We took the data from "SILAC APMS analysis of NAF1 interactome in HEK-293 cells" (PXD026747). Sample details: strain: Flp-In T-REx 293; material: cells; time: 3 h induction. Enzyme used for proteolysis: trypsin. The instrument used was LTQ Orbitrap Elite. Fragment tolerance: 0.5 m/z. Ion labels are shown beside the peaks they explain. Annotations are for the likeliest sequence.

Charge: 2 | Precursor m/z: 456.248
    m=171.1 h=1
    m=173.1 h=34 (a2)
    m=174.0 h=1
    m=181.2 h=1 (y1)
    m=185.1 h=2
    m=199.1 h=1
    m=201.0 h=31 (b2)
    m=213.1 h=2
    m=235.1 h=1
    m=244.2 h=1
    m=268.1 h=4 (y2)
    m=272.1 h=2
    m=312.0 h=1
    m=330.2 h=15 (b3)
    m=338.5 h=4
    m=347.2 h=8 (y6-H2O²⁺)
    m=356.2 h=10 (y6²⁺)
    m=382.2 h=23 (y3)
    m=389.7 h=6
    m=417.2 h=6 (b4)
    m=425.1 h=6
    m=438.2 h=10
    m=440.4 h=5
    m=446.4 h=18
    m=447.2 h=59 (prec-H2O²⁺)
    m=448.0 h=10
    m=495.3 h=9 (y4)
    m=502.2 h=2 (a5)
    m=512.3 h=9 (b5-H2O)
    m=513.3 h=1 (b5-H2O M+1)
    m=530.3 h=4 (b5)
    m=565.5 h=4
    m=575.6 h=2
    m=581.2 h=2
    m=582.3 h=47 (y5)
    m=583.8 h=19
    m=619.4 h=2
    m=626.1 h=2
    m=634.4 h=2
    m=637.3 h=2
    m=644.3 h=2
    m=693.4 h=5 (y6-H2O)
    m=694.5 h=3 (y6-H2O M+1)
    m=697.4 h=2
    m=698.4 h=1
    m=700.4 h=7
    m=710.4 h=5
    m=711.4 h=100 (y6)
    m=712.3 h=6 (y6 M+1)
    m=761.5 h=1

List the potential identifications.
SLESINSR[Label:13C(6)]
Probability: 0.99

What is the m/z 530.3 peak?
That peak, m/z 530.3, is b5: the first 5 residues (SLESI), charge 1+.

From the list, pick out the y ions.
y1, y2, y3, y4, y5 and y6.

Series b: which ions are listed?
b2, b3, b4 and b5.